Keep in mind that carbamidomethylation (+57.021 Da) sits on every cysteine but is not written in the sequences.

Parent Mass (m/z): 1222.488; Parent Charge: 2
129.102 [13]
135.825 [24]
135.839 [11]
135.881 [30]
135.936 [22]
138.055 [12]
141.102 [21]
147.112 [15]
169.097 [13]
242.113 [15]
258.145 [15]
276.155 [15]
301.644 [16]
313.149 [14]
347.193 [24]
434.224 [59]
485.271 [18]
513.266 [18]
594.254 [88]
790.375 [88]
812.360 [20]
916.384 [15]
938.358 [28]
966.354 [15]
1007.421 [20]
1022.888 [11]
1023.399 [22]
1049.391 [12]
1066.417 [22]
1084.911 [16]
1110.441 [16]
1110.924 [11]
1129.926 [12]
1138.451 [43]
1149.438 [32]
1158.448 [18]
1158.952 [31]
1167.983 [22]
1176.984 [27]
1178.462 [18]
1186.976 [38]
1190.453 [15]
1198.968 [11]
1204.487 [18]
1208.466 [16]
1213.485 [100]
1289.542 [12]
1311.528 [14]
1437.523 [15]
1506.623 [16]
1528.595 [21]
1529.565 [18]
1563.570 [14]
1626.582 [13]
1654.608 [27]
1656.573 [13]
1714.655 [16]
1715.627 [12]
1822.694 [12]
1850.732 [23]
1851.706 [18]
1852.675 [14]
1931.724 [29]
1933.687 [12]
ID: APGSSLGCGEGCGPQGCPVCSAEK and a sodium ion in place of a proton (+21.982 Da), position not fixed by the fragments [0.90]
Protein: Mucin-2 (Fcgbpl1, E9PVG8)
Location: 2193-2216
Taxon: Mus musculus
Observed mass: 2442.961 Da
Explained peaks:
129.102 [13] [y1-H2O]
135.825 [24] [none]
135.839 [11] [none]
135.881 [30] [none]
135.936 [22] [none]
138.055 [12] [none]
141.102 [21] [a2]
147.112 [15] [y1]
169.097 [13] [b2]
242.113 [15] [internal PGS]
258.145 [15] [y2-H2O]
276.155 [15] [y2]
301.644 [16] [none]
313.149 [14] [b4]
347.193 [24] [y3]
434.224 [59] [y4]
485.271 [18] [a6]
513.266 [18] [b6]
594.254 [88] [y5]
790.375 [88] [y7]
812.360 [20] [none]
916.384 [15] [none]
938.358 [28] [b10]
966.354 [15] [y18²⁺]
1007.421 [20] [y9]
1022.888 [11] [y19²⁺]
1023.399 [22] [none]
1049.391 [12] [none]
1066.417 [22] [y20²⁺]
1084.911 [16] [none]
1110.441 [16] [none]
1110.924 [11] [none]
1129.926 [12] [y22-NH3²⁺]
1138.451 [43] [y22²⁺]
1149.438 [32] [none]
1158.448 [18] [none]
1158.952 [31] [none]
1167.983 [22] [none]
1176.984 [27] [none]
1178.462 [18] [y23-NH3²⁺]
1186.976 [38] [y23²⁺]
1190.453 [15] [none]
1198.968 [11] [none]
1204.487 [18] [none]
1208.466 [16] [none]
1213.485 [100] [p-H2O²⁺]
1289.542 [12] [y12]
1311.528 [14] [none]
1437.523 [15] [b15]
1506.623 [16] [y14]
1528.595 [21] [none]
1529.565 [18] [none]
1563.570 [14] [none]
1626.582 [13] [none]
1654.608 [27] [b17]
1656.573 [13] [none]
1714.655 [16] [y16]
1715.627 [12] [none]
1822.694 [12] [none]
1850.732 [23] [b19]
1851.706 [18] [none]
1852.675 [14] [none]
1931.724 [29] [y18]
1933.687 [12] [none]

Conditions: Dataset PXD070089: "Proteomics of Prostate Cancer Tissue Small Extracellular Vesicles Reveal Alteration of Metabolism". Sample source (organism): Mus musculus. Protease: trypsin. Note that the data were acquired on Q Exactive HF with HCD fragmentation.